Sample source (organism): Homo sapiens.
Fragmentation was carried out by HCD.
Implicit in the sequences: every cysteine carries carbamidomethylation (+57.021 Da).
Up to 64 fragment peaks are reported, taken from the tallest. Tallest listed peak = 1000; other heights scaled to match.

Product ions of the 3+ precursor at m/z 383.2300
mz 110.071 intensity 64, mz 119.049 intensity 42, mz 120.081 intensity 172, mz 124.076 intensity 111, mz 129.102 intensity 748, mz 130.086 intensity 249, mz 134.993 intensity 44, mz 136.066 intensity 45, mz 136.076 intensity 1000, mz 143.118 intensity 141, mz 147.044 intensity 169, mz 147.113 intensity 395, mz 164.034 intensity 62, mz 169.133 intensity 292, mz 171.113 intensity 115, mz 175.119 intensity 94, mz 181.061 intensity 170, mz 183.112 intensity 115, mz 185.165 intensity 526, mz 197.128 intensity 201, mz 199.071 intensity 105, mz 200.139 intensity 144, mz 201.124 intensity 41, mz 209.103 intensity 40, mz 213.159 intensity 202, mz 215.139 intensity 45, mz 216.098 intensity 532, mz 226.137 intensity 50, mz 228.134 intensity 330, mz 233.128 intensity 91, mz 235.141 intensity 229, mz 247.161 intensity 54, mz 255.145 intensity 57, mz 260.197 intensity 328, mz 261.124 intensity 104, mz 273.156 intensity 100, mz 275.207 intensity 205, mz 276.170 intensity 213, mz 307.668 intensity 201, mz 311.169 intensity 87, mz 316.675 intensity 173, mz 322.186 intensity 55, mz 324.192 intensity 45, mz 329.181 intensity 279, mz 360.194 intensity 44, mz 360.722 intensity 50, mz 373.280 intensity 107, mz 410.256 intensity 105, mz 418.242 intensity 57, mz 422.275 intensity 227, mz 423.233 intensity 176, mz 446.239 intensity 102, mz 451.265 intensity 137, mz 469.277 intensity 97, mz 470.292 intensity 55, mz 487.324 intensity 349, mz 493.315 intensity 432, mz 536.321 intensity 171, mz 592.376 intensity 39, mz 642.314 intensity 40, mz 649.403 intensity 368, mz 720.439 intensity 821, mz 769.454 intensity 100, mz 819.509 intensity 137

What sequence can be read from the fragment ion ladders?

The precursor's neutral mass is 1146.668 Da, given m/z 383.2300 and charge 3+.

The y ions, taken from the C-terminus, build up from water plus a proton (19.018):
y1 147.113: +128.095 = K
y2 275.207: +128.094 = K
y3 422.275: +147.068 = F
y4 493.315: +71.040 = A
y5 592.376: +99.061 = V
y6 649.403: +57.027 = G
y7 720.439: +71.036 = A
y8 819.509: +99.070 = V
Delta (MH+ - last y): 328.17 = a stretch that the mass alone does not identify

From a start of one proton (1.007), the b ions read from the N-terminal end:
b2 216.098: +215.091 = a gap that may be N + T, or Q + S (this step gives no order)
b3 329.181: +113.083 = L/I

Reading, N- to C-terminus: <gap 215.091>LVAGVAFKK (unresolved stretches are given as masses). Read L as L or I.

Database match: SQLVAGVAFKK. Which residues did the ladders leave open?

- SQ: calculated 215.091, observed 215.091
Its calculated mass is 1146.676 Da, and the precursor gives 1146.668.

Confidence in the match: 90%
Peak labels:
m/z 120.08: immonium F
m/z 129.10: y1-H2O
m/z 130.09: y1-NH3
m/z 147.11: y1
m/z 199.07: b2-NH3
m/z 216.10: b2
m/z 228.13: VAG internal
m/z 247.16: y4^2+
m/z 275.21: y2
m/z 311.17: b3-H2O
m/z 329.18: b3
m/z 360.72: y7^2+
m/z 410.26: y8^2+
m/z 422.28: y3
m/z 493.32: y4
m/z 592.38: y5
m/z 649.40: y6
m/z 720.44: y7
m/z 819.51: y8